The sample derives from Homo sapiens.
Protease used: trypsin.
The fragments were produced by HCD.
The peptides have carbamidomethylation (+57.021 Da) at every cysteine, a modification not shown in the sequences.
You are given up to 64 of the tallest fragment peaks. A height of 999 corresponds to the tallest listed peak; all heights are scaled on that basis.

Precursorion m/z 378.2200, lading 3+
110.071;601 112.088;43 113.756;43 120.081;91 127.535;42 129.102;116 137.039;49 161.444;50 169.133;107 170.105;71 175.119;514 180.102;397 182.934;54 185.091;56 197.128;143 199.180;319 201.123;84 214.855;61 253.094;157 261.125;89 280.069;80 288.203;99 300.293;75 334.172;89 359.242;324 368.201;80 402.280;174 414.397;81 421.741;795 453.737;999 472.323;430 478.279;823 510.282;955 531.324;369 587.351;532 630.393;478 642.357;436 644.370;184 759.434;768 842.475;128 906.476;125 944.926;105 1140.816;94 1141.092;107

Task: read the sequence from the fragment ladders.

Given a precursor m/z of 378.2200 and a charge of 3+, the neutral mass equals 1131.638 Da.

y series (read from the C-terminus; start 19.018, water plus a proton):
y1 175.119: +156.101 = R
y3 402.280: +227.161 = a mass that would fit K + V
y4 531.324: +129.044 = E
y5 630.393: +99.069 = V
y6 759.434: +129.041 = E
y7 906.476: +147.042 = M(+15.99)
Interval from the last y ion to the full peptide (MH+): 226.17 = tentatively L/I + L/I

So far the sequence reads <gap 226.17>M[+15.9949]EVE<gap 227.161>R, with masses in place of the unread parts.

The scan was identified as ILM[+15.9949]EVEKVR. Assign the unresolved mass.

226.17 Da is IL, whose residues add up to 226.168.
227.161 Da is KV, whose residues add up to 227.163.
The peptide's calculated mass is 1131.632 Da.

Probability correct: 99%
What each peak is: 112.088 (imm. R-NH3), 175.119 (y1), 199.180 (a2), 261.125 (internal-LM[+15.9949]), 402.280 (y3), 421.741 (y7-CH4SO++), 453.737 (y7++), 478.279 (y8-CH4SO++), 510.282 (y8++), 531.324 (y4), 630.393 (y5), 759.434 (y6), 842.475 (y7-CH4SO), 906.476 (y7)